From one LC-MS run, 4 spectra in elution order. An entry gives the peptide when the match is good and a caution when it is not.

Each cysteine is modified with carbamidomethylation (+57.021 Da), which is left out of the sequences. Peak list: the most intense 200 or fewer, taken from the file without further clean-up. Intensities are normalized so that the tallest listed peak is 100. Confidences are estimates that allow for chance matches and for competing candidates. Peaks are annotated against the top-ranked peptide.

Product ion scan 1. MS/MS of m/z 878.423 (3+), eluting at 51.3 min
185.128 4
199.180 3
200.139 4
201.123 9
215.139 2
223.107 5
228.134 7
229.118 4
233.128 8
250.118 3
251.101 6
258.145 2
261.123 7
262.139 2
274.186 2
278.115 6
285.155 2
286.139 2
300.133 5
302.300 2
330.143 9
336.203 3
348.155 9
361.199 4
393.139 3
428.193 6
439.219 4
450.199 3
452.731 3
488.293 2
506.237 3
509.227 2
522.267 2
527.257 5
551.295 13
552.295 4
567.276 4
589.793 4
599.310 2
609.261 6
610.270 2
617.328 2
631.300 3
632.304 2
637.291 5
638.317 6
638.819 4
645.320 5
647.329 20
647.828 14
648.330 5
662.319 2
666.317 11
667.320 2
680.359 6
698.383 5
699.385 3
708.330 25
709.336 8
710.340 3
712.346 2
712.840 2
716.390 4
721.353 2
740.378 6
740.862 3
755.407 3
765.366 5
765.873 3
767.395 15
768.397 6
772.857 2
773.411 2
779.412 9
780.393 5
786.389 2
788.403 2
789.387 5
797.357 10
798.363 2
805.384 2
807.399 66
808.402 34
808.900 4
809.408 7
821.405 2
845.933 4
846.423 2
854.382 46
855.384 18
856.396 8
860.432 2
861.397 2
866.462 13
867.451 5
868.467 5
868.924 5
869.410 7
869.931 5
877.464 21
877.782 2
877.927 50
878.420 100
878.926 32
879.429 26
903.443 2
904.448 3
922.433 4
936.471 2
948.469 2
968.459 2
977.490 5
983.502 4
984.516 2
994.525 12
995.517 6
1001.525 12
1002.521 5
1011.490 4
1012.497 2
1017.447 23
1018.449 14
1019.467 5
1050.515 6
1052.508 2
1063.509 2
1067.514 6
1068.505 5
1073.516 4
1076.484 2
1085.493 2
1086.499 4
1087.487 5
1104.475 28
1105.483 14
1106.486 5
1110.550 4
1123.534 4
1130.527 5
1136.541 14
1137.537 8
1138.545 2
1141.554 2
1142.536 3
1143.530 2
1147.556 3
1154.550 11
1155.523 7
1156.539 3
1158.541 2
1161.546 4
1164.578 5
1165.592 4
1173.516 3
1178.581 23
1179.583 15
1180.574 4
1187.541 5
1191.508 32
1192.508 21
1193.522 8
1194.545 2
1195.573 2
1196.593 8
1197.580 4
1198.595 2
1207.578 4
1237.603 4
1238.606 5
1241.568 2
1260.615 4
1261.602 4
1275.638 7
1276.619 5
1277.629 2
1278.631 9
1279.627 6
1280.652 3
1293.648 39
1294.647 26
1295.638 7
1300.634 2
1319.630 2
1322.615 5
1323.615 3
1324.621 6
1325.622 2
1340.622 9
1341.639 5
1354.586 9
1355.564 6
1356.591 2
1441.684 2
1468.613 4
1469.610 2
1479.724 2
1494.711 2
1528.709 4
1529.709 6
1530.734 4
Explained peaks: 258.145 (y2-H2O+), 286.139 (int. DAV), 330.143 (int. PYS-H2O), 336.203 (b3+), 348.155 (int. PYS), 428.193 (int. PW[Oxidation]Q), 439.219 (y3+), 452.731 (b9++), 522.267 (b5+), 527.257 (int. PW[Oxidation]QV), 567.276 (y4+), 589.793 (y9-H2O++), 637.291 (b6+), 638.317 (y10-H2O++), 638.819 (y10-H2O++ isotope), 647.329 (y10++), 647.828 (y10++ isotope), 648.330 (y10++ 2nd isotope), 680.359 (y5+), 708.330 (b7+), 709.336 (b7+ isotope), 710.340 (b7+ 2nd isotope), 740.378 (y11++), 767.395 (y6+), 768.397 (y6+ isotope), 789.387 (b8-H2O+), 807.399 (b8+), 808.402 (b8+ isotope), 809.408 (b8+ 2nd isotope), 866.462 (y7+), 904.448 (b9+), 968.459 (b17-H2O++), 977.490 (y8-NH3+), 994.525 (y8+), 1067.514 (b10+), 1136.541 (b11-H2O+), 1137.537 (b11-H2O+ isotope), 1138.545 (b11-H2O+ 2nd isotope), 1154.550 (b11+), 1178.581 (y9-H2O+), 1179.583 (y9-H2O+ isotope), 1196.593 (y9+), 1275.638 (y10-H2O+), 1276.619 (y10-NH3+), 1277.629 (y10-NH3+ isotope), 1293.648 (y10+), 1294.647 (y10+ isotope), 1322.615 (b12-H2O+), 1323.615 (b12-H2O+ isotope), 1340.622 (b12+), 1479.724 (y11+)
Rank 1: VVHGEDAVPYSWPW[Oxidation]QVSLQYEK (prob. 0.75)

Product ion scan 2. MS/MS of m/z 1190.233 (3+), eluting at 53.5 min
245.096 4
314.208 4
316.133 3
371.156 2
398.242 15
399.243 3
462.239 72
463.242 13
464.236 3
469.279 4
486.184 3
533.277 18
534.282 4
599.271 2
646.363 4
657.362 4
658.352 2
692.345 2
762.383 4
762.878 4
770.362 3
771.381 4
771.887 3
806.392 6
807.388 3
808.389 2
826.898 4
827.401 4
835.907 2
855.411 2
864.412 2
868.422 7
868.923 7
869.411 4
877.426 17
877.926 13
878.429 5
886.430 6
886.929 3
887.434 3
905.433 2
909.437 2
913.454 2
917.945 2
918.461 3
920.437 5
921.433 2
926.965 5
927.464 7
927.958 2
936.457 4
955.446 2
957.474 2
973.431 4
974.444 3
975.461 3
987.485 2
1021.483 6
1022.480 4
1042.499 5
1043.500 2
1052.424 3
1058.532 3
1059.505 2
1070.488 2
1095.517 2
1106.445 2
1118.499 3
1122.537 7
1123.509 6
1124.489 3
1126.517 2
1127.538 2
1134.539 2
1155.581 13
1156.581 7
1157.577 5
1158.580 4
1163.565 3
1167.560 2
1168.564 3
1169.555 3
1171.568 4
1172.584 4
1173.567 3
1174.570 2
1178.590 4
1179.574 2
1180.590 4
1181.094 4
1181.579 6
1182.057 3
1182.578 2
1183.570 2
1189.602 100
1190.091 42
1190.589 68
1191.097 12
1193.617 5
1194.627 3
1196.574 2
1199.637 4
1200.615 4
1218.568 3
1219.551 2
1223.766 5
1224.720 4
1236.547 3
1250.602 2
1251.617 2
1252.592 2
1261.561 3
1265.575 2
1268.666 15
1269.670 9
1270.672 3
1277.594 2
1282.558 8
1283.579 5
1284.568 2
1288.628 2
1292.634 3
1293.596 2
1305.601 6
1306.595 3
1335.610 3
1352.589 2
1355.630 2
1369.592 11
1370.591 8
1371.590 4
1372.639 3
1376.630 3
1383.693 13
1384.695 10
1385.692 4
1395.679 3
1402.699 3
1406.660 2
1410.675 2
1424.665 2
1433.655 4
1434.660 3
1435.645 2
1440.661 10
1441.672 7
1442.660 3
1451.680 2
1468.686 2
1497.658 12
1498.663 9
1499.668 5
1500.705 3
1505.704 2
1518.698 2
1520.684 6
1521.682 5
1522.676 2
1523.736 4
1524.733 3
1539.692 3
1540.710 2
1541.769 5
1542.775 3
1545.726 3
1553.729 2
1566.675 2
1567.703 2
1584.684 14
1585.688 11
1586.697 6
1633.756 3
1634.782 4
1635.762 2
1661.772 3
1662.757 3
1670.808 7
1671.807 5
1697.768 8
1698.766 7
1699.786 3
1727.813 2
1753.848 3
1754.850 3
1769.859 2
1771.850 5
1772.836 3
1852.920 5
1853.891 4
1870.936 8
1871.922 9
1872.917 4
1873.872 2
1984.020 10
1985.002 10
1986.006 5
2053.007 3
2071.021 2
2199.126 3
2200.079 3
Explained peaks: 245.096 (int. PM[Oxidation]), 314.208 (b3+), 316.133 (int. APM[Oxidation]), 398.242 (y4-CH4SO+), 399.243 (y4-CH4SO+ isotope), 462.239 (y4+), 463.242 (y4+ isotope), 464.236 (b8++), 469.279 (y5-CH4SO+), 533.277 (y5+), 534.282 (y5+ isotope), 646.363 (y6+), 658.352 (b6-H2O+), 692.345 (b12++), 762.383 (b14-H2O++), 762.878 (b14-H2O++ isotope), 771.381 (b14++), 771.887 (b14++ isotope), 806.392 (y7+), 807.388 (y7+ isotope), 808.389 (y7+ 2nd isotope), 826.898 (b15-H2O++), 827.401 (b15-H2O++ isotope), 835.907 (b15++), 877.426 (b16-H2O++), 877.926 (b16-H2O++ isotope), 878.429 (b16-H2O++ 2nd isotope), 886.430 (b16++), 886.929 (b16++ isotope), 887.434 (b16++ 2nd isotope), 920.437 (y8+), 921.433 (y8+ isotope), 926.965 (b17-H2O++), 927.464 (b8+), 1021.483 (y9+), 1022.480 (y9+ isotope), 1042.499 (b9+), 1043.500 (b9+ isotope), 1058.532 (y10-CH4SO+), 1122.537 (y10+), 1155.581 (b10+), 1156.581 (b10+ isotope), 1157.577 (b10+ 2nd isotope), 1158.580 (b10+ 3rd isotope), 1168.564 (precursor-CH4SO+++), 1218.568 (y11-CH4SO+), 1268.666 (b11+), 1269.670 (b11+ isotope), 1270.672 (b11+ 2nd isotope), 1282.558 (y11+), 1305.601 (y12-CH4SO+), 1306.595 (y12-CH4SO+ isotope), 1369.592 (y12+), 1370.591 (y12+ isotope), 1371.590 (y12+ 2nd isotope), 1372.639 (b26-H2O++), 1376.630 (y13-CH4SO+), 1383.693 (b12+), 1384.695 (b12+ isotope), 1385.692 (b12+ 2nd isotope), 1433.655 (y14-CH4SO+), 1434.660 (y14-CH4SO+ isotope), 1497.658 (y14+), 1498.663 (y14+ isotope), 1499.668 (y14+ 2nd isotope), 1520.684 (y15-CH4SO+), 1521.682 (y15-CH4SO+ isotope), 1522.676 (y15-CH4SO+ 2nd isotope), 1523.736 (b14-H2O+), 1524.733 (b14-H2O+ isotope), 1541.769 (b14+), 1542.775 (b14+ isotope), 1553.729 (b29++), 1566.675 (y15-H2O+), 1584.684 (y15+), 1585.688 (y15+ isotope), 1586.697 (y15+ 2nd isotope), 1670.808 (b15+), 1671.807 (b15+ isotope), 1697.768 (y16+), 1698.766 (y16+ isotope), 1753.848 (b16-H2O+), 1754.850 (b16-H2O+ isotope), 1771.850 (b16+), 1852.920 (b17-H2O+), 1853.891 (b17-NH3+), 1870.936 (b17+), 1984.020 (b18+), 2053.007 (b19-H2O+), 2071.021 (b19+)
Rank 1: TIVFNTNHDILDGTETVISGASCTTNCLAPM[Oxidation]AK at M+1 (prob. 0.95); else TIVFNTNHDILDGTETVISGASCTTNCLAP[Oxidation]MAK at M+1 (prob. 0.05)
Positional isomers that this scan does not fully resolve.
Mods: oxidation on M31; Theoretical neutral mass: 3566.6691 Da; Share of listed intensity explained: 51%; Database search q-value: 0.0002

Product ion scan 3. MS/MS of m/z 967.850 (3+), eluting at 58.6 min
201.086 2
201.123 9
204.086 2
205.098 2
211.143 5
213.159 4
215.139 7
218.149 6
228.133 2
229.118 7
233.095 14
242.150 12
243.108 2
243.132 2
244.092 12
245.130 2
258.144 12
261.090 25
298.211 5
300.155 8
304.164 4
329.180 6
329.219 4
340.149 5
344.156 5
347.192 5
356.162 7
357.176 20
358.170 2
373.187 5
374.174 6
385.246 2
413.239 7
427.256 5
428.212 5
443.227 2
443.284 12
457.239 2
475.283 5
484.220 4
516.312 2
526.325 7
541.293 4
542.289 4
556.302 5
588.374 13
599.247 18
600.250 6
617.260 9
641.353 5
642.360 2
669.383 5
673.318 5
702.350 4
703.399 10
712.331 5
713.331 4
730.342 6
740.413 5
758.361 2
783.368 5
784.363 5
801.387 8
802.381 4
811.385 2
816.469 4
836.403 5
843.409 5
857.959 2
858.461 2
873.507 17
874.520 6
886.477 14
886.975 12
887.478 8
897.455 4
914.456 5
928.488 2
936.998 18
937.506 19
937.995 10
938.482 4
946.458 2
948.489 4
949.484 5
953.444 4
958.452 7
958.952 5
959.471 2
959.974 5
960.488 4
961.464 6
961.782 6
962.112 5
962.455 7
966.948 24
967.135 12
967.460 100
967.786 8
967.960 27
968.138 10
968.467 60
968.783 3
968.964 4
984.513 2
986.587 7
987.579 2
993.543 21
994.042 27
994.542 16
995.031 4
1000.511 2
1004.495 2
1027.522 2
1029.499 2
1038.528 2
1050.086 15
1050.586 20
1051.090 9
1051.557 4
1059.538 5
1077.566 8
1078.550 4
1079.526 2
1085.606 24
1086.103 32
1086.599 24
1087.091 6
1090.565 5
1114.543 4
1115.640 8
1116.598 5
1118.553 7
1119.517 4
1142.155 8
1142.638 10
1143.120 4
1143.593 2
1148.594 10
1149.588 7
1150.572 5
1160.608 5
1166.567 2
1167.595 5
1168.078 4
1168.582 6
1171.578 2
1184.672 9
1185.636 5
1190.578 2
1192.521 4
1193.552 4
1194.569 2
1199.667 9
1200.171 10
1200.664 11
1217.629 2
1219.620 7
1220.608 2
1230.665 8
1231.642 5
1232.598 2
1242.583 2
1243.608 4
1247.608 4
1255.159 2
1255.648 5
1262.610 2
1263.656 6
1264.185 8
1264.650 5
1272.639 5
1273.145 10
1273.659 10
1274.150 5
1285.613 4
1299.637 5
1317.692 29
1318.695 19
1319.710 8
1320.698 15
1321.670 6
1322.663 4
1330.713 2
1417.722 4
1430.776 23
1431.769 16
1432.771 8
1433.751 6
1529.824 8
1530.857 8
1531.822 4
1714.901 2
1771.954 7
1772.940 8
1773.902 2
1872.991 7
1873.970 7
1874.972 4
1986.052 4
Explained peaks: 201.086 (int. EA), 201.123 (y2-NH3+), 213.159 (int. VI), 215.139 (int. LT), 218.149 (y2+), 228.133 (int. QV), 229.118 (int. DI), 233.095 (a2+), 242.150 (int. LQ), 243.108 (int. GGQ), 243.132 (int. EL), 244.092 (int. QD), 245.130 (int. ML), 258.144 (int. KE), 261.090 (b2+), 298.211 (int. IAI), 300.155 (int. DIA), 329.180 (y3-H2O+), 344.156 (int. TGGQ), 347.192 (y3+), 356.162 (b3-H2O+), 357.176 (int. LQD), 374.174 (b3+), 385.246 (int. ILTG), 413.239 (int. DIAI), 428.212 (int. QDIA), 475.283 (y4+), 484.220 (b4-H2O+), 588.374 (y5+), 599.247 (b5-H2O+), 600.250 (b5-H2O+ isotope), 617.260 (b5+), 702.350 (a6+), 703.399 (y6+), 712.331 (b6-H2O+), 713.331 (b6-H2O+ isotope), 730.342 (b6+), 783.368 (b7-H2O+), 801.387 (b7+), 816.469 (y7+), 857.959 (y16++), 858.461 (y16++ isotope), 873.507 (y8+), 886.477 (y17++), 886.975 (y17++ isotope), 887.478 (y17++ 2nd isotope), 897.455 (b8-NH3+), 914.456 (b8+), 928.488 (y18-NH3++), 936.998 (y18++), 937.506 (y18++ isotope), 986.587 (y9+), 993.543 (y19++), 994.042 (y19++ isotope), 994.542 (y19++ 2nd isotope), 1050.086 (y20++), 1050.586 (y20++ isotope), 1051.090 (y20++ 2nd isotope), 1085.606 (y21++), 1086.103 (y21++ isotope), 1086.599 (y21++ 2nd isotope), 1115.640 (y10+), 1142.155 (y22++), 1167.595 (b11-H2O+), 1168.582 (b11-NH3+), 1185.636 (b11+), 1199.667 (y23++), 1200.171 (y23++ isotope), 1200.664 (y23++ 2nd isotope), 1230.665 (y11+), 1255.159 (y24-NH3++), 1317.692 (y12+), 1318.695 (y12+ isotope), 1430.776 (y13+), 1431.769 (y13+ isotope), 1432.771 (y13+ 2nd isotope), 1529.824 (y14+), 1714.901 (y16+), 1771.954 (y17+), 1872.991 (y18+), 1986.052 (y19+)
Rank 1: EMLQDIAILTGGQVISDELGLDLKEAK at M+2 (prob. 0.99)
Mods: none; Theoretical neutral mass: 2898.5260 Da; Share of listed intensity explained: 51%; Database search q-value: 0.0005

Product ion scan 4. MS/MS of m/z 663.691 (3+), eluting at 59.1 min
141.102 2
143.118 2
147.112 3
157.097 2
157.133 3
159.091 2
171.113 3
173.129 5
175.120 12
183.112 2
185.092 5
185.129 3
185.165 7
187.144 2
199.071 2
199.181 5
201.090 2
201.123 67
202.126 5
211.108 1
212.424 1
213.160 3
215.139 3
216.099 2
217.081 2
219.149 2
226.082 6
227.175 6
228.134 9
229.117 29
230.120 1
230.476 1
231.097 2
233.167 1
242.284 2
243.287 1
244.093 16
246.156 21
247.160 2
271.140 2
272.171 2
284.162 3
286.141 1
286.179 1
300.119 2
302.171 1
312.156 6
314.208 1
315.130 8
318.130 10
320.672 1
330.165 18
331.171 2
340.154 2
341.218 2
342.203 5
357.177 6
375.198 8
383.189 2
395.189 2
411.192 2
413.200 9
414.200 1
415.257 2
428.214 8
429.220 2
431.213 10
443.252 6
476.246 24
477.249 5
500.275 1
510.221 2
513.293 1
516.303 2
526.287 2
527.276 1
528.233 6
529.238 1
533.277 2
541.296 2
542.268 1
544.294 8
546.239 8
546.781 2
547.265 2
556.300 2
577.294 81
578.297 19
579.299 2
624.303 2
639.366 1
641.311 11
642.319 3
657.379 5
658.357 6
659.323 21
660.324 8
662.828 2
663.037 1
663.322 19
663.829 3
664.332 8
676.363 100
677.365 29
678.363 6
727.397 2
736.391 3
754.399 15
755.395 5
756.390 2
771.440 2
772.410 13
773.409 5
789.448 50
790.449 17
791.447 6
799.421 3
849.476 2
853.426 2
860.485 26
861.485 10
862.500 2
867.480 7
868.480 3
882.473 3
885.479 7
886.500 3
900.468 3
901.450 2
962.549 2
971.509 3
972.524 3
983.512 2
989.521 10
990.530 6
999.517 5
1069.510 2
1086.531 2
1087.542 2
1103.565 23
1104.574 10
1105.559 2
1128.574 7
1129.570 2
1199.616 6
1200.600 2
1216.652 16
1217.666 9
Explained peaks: 157.133 (int. AI-CO), 175.120 (y1+), 185.129 (int. AI), 185.165 (int. IV-CO), 187.144 (int. LT-CO), 199.071 (int. TD-H2O), 199.181 (int. LI-CO), 201.123 (a2+), 202.126 (a2+ isotope), 211.108 (b2-H2O+), 213.160 (int. IV), 215.139 (int. LT), 216.099 (int. NE-CO), 217.081 (int. TD), 226.082 (int. NE-H2O), 227.175 (int. LI), 228.134 (int. IN), 229.117 (b2+), 230.120 (b2+ isotope), 231.097 (int. TE), 244.093 (int. NE), 246.156 (y2+), 247.160 (y2+ isotope), 300.119 (int. TTD-H2O), 302.171 (a3+), 312.156 (b3-H2O+), 314.208 (int. IVT), 315.130 (int. NEA), 318.130 (int. TTD), 330.165 (b3+), 331.171 (b3+ isotope), 341.218 (int. IIN), 342.203 (int. DLI), 357.177 (int. INE), 375.198 (y3+), 413.200 (b4-H2O+), 414.200 (b4-H2O+ isotope), 415.257 (int. IVTT), 428.214 (int. INEA), 429.220 (int. INEA isotope), 431.213 (b4+), 443.252 (int. TDLI), 476.246 (y4+), 477.249 (y4+ isotope), 528.233 (b5-H2O+), 529.238 (b5-H2O+ isotope), 546.239 (b5+), 577.294 (y5+), 578.297 (y5+ isotope), 579.299 (y5+ 2nd isotope), 641.311 (b6-H2O+), 642.319 (b6-H2O+ isotope), 658.357 (y6-H2O+), 659.323 (b6+), 660.324 (b6+ isotope), 676.363 (y6+), 677.365 (y6+ isotope), 678.363 (y6+ 2nd isotope), 754.399 (b7-H2O+), 771.440 (y7-H2O+), 772.410 (b7+), 773.409 (b7+ isotope), 789.448 (y7+), 790.449 (y7+ isotope), 791.447 (y7+ 2nd isotope), 860.485 (y8+), 861.485 (y8+ isotope), 867.480 (b8-H2O+), 868.480 (b8-H2O+ isotope), 885.479 (b8+), 971.509 (y9-H2O+), 989.521 (y9+), 990.530 (y9+ isotope), 1086.531 (y10-NH3+), 1087.542 (y10-NH3+ isotope), 1103.565 (y10+), 1104.574 (y10+ isotope), 1128.574 (b10+), 1129.570 (b10+ isotope), 1199.616 (b11+), 1216.652 (y11+), 1217.666 (y11+ isotope)
Rank 1: DLTTDLIINEAIVTTEAR at M+1 (prob. 0.99)
Mods: none; Theoretical neutral mass: 1987.0474 Da; Share of listed intensity explained: 84%; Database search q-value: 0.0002

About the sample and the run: Enzyme used for proteolysis: trypsin.